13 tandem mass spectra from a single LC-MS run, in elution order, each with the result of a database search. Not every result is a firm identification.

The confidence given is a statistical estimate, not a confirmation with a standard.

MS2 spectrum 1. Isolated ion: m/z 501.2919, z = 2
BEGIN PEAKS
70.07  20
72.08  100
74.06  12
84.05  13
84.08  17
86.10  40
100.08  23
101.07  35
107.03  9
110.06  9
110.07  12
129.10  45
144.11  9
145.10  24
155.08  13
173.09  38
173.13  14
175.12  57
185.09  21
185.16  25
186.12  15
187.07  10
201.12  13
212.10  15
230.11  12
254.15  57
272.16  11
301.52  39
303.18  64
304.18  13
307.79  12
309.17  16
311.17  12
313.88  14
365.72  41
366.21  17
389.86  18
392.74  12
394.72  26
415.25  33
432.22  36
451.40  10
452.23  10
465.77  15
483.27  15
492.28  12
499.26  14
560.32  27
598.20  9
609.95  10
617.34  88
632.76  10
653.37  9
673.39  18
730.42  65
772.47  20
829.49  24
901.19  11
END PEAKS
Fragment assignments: {"y1": 175.12, "y2": 303.18, "y3": 432.22, "y4": 617.34, "y4++": 309.17, "y5": 730.42, "y5++": 365.72, "y6": 829.49, "y6++": 415.25, "y7++": 465.77, "b2": 173.09, "b3": 272.16, "b2-H2O": 155.08, "b3-H2O": 254.15, "a2": 145.10, "int TV-CO": 173.13, "int TV": 201.12, "V immonium": 72.08, "T immonium": 74.06, "E-H2O immonium": 84.05, "L/I immonium": 86.10, "Q immonium": 101.07}
Best match: ATVIK[Carbamidomethyl]EQR (75%)

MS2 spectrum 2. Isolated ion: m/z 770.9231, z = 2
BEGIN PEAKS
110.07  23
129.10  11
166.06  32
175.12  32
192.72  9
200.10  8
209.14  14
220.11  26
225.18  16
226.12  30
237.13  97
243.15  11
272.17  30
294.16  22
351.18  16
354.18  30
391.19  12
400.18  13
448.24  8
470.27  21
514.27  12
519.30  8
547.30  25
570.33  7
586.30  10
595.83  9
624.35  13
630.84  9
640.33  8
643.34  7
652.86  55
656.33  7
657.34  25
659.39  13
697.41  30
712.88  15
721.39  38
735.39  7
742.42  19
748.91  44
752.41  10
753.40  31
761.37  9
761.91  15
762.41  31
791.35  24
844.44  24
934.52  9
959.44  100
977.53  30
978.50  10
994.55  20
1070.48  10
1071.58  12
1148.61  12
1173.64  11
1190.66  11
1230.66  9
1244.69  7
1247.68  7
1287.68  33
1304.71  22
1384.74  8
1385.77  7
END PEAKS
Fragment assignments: {"y1": 175.12, "y2": 272.17, "y4": 470.27, "y6": 697.41, "y9": 994.55, "y11": 1190.66, "y11++": 595.83, "y12": 1247.68, "y12++": 624.35, "y13": 1304.71, "y13++": 652.86, "y14++": 721.39, "b2": 237.13, "b3": 294.16, "b4": 351.18, "b5": 448.24, "b6": 547.30, "b9": 844.44, "b11": 1071.58, "y9-NH3": 977.53, "y11-NH3": 1173.64, "y12-NH3": 1230.66, "y13-NH3": 1287.68, "y14-NH3++": 712.88, "a2": 209.14, "a6": 519.30, "prec-H2O++": 761.91, "prec-NH3++": 762.41, "H immonium": 110.07}
Best match: VHGGPVPAEARPTPR (99%)
Chemical formula: C67H109N23O19
Share of listed intensity explained: 53%
Bond coverage: 10 of 14

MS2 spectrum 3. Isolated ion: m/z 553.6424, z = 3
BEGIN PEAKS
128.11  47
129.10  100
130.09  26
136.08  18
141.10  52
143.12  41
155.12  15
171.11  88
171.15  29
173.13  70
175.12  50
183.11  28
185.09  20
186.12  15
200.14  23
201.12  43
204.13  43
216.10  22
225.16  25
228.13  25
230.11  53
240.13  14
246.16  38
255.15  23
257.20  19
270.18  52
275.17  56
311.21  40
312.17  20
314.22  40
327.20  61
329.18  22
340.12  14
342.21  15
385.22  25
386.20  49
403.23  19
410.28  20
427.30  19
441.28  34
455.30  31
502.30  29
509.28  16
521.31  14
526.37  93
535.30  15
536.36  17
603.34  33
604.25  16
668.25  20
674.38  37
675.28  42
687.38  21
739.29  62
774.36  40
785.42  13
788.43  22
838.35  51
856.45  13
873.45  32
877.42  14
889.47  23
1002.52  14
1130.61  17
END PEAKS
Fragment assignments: no ion series assigned
Best match: no confident match

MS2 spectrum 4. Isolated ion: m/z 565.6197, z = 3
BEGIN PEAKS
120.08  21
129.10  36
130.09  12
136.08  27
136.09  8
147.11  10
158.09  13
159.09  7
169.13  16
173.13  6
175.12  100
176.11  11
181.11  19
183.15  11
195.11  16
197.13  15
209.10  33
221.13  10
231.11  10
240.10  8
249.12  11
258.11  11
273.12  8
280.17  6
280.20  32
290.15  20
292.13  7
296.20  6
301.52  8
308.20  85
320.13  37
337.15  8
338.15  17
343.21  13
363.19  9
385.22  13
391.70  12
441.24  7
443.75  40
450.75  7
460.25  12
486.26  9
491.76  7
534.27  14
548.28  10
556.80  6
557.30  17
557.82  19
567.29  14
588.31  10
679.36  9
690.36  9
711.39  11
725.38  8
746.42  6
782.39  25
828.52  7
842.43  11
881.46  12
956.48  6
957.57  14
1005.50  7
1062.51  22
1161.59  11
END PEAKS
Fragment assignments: {"y1": 147.11, "y3++": 181.11, "y6": 711.39, "y7": 842.43, "y8": 1005.50, "y9": 1062.51, "y10": 1161.59, "y12++": 679.36, "b2": 209.10, "b3": 338.15, "b5": 534.27, "b7": 690.36, "y1-H2O": 129.10, "y1-NH3": 130.09, "y5-NH3": 557.30, "b3-H2O": 320.13, "int PVV": 296.20, "Y immonium": 136.08}
Best match: HAEPVVGYMHRGAE[Methyl]K (50%); HAEPVVGYMHR[Methyl]GAEK (40%)
The doubt is over which residue is modified.

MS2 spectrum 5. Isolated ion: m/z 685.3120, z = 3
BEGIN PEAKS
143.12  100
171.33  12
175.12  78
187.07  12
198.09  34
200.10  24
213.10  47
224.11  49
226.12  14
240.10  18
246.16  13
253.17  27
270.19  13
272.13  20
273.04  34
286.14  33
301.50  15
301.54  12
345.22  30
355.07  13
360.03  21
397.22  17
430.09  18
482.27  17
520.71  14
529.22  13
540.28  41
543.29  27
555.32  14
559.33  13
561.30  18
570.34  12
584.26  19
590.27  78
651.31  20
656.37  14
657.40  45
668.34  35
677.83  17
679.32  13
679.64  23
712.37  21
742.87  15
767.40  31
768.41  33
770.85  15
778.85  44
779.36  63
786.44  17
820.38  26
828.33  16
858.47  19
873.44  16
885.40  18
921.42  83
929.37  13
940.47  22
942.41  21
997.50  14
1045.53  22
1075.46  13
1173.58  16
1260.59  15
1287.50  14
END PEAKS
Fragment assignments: {"y2": 213.10, "y9": 929.37, "y10++": 529.22, "y12": 1287.50, "y16+++": 590.27, "y17++": 942.41, "b2": 286.14, "b4": 555.32, "b6": 767.40, "b8": 997.50, "b14++": 820.38, "b16++": 921.42, "y10-NH3++": 520.71, "a1": 143.12, "prec-NH3+++": 679.64, "int DIRP": 482.27}
Best match: [Carbamidomethyl]-IDIRPDTEQGADRDSDHG (40%)

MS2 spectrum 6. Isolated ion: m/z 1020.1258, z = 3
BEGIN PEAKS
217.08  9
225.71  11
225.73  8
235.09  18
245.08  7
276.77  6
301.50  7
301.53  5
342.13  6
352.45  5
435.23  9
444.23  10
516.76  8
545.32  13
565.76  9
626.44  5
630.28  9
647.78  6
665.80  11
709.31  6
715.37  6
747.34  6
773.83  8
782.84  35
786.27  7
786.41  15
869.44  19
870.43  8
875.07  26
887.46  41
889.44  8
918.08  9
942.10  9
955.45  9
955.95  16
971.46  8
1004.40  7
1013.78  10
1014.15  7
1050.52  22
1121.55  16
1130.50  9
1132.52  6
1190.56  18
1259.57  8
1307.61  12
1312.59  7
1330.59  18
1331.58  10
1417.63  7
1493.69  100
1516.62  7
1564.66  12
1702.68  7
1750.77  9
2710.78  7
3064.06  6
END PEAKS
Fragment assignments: {"y2": 235.09, "y13": 1564.66, "y13++": 782.84, "y15": 1750.77, "b7": 715.37, "b8": 786.41, "b9": 887.46, "b9++": 444.23, "b10": 1050.52, "b11": 1121.55, "b13": 1307.61, "b15": 1493.69, "b15++": 747.34, "b18++": 955.45, "y2-H2O": 217.08, "y13-H2O++": 773.83, "b9-H2O": 869.44, "b9-NH3": 870.43, "b9-H2O++": 435.23, "b10-H2O++": 516.76, "prec-H2O+++": 1013.78, "int ED": 245.08, "int PED": 342.13, "int PYRK": 545.32, "b18++ 13C": 955.95}
Best match: VREVSSGATYAGEADPYRKPEDEDEASE selected as M+1 (90%)
Chemical formula: C127H193N35O53
Share of listed intensity explained: 60%
Bond coverage: 9 of 27

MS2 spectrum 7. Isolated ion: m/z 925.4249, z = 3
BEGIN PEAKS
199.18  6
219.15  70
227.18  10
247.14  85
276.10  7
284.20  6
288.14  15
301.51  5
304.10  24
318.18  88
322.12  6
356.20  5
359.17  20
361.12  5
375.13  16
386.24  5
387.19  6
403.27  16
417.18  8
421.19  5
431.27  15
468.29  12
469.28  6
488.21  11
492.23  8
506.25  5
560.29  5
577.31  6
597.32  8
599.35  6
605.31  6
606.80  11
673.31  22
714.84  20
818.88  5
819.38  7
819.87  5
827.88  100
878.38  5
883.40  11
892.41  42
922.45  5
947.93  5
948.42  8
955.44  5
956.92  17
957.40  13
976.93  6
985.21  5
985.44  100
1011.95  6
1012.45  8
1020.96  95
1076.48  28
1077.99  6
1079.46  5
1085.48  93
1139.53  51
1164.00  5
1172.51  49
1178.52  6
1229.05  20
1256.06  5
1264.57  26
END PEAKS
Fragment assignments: no ion series assigned
Best match: not identified

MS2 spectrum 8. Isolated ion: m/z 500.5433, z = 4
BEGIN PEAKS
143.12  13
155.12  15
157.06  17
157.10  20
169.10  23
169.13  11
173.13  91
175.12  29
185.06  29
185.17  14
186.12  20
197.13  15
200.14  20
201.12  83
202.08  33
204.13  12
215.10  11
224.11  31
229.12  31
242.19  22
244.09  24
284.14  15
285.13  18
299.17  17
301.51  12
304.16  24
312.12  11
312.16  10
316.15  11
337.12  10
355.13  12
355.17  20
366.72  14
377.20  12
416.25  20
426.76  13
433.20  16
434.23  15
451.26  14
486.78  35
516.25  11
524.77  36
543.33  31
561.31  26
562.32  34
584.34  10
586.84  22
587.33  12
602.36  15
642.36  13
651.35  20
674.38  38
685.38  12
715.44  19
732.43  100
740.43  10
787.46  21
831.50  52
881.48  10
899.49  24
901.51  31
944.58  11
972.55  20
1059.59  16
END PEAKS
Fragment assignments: {"y1": 204.13, "y3": 434.23, "y4": 562.32, "y6": 732.43, "y6++": 366.72, "y7": 831.50, "y7++": 416.25, "y8": 944.58, "b2": 157.10, "b7": 740.43, "y1-H2O": 186.12, "y2-NH3": 316.15, "a3": 242.19}
Best match: GVLKVNETVDIVGIKTEK[Carbamidomethyl] (30%); GVLKVNETVDIVGIKTE[Carbamidomethyl]K (5%); GVLKVNETVDIVGIK[Carbamidomethyl]TEK (5%)
The doubt is over which residue is modified.

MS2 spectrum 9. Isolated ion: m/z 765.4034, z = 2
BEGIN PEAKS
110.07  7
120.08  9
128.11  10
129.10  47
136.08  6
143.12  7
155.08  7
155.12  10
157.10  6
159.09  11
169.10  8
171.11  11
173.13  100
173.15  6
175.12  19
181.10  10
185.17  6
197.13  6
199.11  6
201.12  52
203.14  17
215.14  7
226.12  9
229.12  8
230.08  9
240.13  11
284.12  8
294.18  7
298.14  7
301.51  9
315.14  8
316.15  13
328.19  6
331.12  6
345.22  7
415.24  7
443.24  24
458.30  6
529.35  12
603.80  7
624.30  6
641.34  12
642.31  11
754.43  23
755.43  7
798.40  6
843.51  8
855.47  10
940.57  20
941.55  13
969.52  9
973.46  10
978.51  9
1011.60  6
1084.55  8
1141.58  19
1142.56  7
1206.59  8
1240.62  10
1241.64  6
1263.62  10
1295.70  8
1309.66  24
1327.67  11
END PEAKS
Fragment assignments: {"y2": 203.14, "b4": 443.24, "b6": 641.34, "b7": 754.43, "b8": 855.47, "b9": 969.52, "b10": 1084.55, "b11": 1141.58, "b12": 1240.62, "b13": 1327.67, "b6-NH3": 624.30, "b13-H2O": 1309.66, "a4": 415.24, "int GAP": 226.12, "int WGA": 315.14, "int TND": 331.12, "int PTITND": 642.31, "W immonium": 159.09}
Best match: KWGAPTITNDGVSIA (99%)
Chemical formula: C68H108N18O22
Share of listed intensity explained: 28%
Bond coverage: 9 of 14

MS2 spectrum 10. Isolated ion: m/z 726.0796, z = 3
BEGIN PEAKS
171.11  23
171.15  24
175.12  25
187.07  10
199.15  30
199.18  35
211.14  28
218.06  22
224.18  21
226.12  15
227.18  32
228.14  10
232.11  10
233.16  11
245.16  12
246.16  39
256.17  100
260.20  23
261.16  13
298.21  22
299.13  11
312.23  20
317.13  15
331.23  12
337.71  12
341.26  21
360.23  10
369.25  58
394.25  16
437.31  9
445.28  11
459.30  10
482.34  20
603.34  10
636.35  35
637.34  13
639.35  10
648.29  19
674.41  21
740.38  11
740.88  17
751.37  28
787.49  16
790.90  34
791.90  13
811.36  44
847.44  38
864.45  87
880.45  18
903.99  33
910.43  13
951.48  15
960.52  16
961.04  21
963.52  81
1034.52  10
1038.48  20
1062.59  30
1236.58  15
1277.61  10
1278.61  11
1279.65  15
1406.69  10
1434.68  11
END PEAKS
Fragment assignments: {"y2": 260.20, "y3": 331.23, "y4": 445.28, "y6": 603.34, "y9": 880.45, "y10": 951.48, "y13++": 639.35, "y15++": 740.38, "y16++": 790.90, "y17++": 847.44, "y18++": 903.99, "y19++": 960.52, "b3": 256.17, "b4": 369.25, "b5": 482.34, "a4": 341.26, "int AIL": 298.21, "y15++ 13C": 740.88}
Best match: AAILLITSDRGLAGGYSANALK selected as M+1 (99%)
Chemical formula: C96H163N27O30
Share of listed intensity explained: 32%
Bond coverage: 12 of 21

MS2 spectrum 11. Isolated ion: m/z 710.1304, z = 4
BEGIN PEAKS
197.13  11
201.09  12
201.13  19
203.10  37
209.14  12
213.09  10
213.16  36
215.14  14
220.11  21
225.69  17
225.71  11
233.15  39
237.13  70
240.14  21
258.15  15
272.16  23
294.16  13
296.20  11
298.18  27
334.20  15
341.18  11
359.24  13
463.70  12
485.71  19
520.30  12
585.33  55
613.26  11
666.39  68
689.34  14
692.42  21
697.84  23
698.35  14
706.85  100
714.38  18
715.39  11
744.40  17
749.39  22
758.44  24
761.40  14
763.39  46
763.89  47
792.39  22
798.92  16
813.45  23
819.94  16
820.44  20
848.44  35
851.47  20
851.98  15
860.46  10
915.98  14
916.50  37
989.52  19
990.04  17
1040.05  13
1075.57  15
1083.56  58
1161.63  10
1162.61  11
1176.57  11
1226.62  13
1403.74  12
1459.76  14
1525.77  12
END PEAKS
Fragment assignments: {"y3": 359.24, "y5": 585.33, "y6": 714.38, "y7": 813.45, "y13++": 758.44, "y15++": 851.47, "y16++": 915.98, "y17++": 989.52, "y18++": 1040.05, "y19++": 1083.56, "b2": 213.16, "b3-H2O": 296.20}
Best match: LVTAEGVSTFEADGRTFLKVEPEALR selected as M+2 (90%)
Chemical formula: C126H203N33O41
Share of listed intensity explained: 21%
Bond coverage: 11 of 25

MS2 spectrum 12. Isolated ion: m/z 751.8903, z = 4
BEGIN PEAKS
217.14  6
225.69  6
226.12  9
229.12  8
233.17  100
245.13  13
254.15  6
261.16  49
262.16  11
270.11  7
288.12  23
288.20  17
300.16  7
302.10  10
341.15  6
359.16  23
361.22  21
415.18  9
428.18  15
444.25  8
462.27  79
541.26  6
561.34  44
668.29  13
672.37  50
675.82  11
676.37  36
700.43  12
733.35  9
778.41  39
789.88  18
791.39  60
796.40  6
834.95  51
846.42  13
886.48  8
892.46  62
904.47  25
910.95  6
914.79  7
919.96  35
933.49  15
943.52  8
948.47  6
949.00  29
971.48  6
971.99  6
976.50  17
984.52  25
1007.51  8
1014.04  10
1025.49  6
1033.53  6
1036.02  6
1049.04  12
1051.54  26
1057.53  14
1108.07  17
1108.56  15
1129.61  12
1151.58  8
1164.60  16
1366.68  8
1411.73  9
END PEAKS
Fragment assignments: {"y2": 262.16, "y3": 361.22, "y4": 462.27, "y5": 561.34, "y6": 676.37, "y7": 791.39, "y8": 904.47, "y9": 1051.54, "y12": 1366.68, "y14++": 796.40, "y17++": 971.48, "y19++": 1057.53, "y20++": 1108.07, "y21++": 1164.60, "y25+++": 914.79, "b2": 261.16, "b13": 1411.73, "b17++": 919.96, "b18++": 976.50, "y2-NH3": 245.13, "y4-H2O": 444.25, "y8-H2O": 886.48, "y9-H2O": 1033.53, "y19-NH3++": 1049.04, "b17-H2O++": 910.95, "a2": 233.17, "int PQ": 226.12, "int LD": 229.12, "int GEL": 300.16, "int DGE": 302.10, "int LDGE": 415.18, "int PQSD": 428.18, "int PQSDI": 541.26}
Best match: FLLDGELTTAGRHPQSDIFLDDVTVSR selected as M+2 (99%)
Chemical formula: C132H208N36O44
Share of listed intensity explained: 57%
Bond coverage: 16 of 26

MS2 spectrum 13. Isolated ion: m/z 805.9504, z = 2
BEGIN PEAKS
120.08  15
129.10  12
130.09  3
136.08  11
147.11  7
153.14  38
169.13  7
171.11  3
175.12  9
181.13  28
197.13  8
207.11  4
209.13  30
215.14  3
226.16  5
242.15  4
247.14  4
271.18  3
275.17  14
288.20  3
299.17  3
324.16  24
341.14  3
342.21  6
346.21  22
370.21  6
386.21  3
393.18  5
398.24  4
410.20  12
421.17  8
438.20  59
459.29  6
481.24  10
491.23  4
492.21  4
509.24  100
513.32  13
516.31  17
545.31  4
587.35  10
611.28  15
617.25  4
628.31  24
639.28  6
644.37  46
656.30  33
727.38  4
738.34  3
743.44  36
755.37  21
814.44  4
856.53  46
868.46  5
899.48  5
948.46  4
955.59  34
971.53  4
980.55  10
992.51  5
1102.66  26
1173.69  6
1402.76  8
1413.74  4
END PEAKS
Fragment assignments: {"y1": 147.11, "y3": 275.17, "y4": 346.21, "y5": 459.29, "y6": 516.31, "y7": 587.35, "y8": 644.37, "y9": 743.44, "y10": 856.53, "y11": 955.59, "y1-H2O": 129.10, "y1-NH3": 130.09, "int AGL": 242.15, "int GAGL": 299.17, "Y immonium": 136.08}
Best match: PAHNAYVIVGAGLAGAK selected as M+2 (90%); PAHN[Deamidated]AYVIVGAGLAGAK selected as M+1 (5%)
A deamidated peptide is hard to tell from a heavier isotope of the unmodified one.
Chemical formula: C73H117N21O20
Share of listed intensity explained: 31%
Bond coverage: 10 of 16

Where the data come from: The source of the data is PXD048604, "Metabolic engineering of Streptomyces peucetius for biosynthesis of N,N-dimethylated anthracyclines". Sample species: Streptomyces peucetius subsp. caesius. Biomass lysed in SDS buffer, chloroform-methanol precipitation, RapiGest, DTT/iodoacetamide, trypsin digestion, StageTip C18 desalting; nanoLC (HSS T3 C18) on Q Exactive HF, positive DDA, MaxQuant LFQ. Proteins were digested with trypsin. Fragmentation by HCD; spectra measured on Q Exactive HF.